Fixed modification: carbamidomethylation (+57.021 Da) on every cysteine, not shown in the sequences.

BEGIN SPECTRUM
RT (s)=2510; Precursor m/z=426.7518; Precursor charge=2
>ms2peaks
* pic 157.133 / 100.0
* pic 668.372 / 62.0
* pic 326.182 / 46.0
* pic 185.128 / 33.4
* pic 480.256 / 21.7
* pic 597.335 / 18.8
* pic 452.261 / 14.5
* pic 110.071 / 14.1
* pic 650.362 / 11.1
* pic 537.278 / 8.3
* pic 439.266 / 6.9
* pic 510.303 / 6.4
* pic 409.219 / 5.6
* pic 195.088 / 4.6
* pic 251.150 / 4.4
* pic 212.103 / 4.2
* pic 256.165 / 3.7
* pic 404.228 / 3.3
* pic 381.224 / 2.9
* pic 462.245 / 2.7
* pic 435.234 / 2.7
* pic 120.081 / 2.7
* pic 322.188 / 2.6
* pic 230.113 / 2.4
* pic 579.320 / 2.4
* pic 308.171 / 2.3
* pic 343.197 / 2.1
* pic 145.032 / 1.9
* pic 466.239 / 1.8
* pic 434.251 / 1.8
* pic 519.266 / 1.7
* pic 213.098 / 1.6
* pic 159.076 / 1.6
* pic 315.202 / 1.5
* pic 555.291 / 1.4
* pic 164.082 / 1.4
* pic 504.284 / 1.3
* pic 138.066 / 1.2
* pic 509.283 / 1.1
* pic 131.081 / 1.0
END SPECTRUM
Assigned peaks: a2 157.133 | y7 668.372 | y3 326.182 | b2 185.128 | y6 597.335 | immonium H 110.071 | y7-H2O 650.362 | y4 439.266 | y5 510.303 | internal-SALH 409.219 | internal-HG 195.088 | internal-LH 251.150 | internal-ASA-H2O 212.103 | b3 256.165 | internal-ALH 322.188 | internal-ASA 230.113 | y6-H2O 579.320 | y3-H2O 308.171 | b4 343.197 | internal-AS 159.076 | a4 315.202 | internal-AS-CO 131.081
Match: AIASALHGL (prob. 99%)
Chemical formula: C38H65N11O11; Calculated mass: 851.4865 Da; Share of listed intensity explained: 82%; Backbone bonds with an ion: 5 of 8; From protein: Amyloid-beta A4 precursor protein-binding family B member 3 (APBB3, O95704); Location: 238-246; Measured neutral mass: 851.489 Da; Residues whose order the peaks leave open: A1-I2, H7-L9

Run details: The origin of the sample is Homo sapiens. Fragmentation = HCD.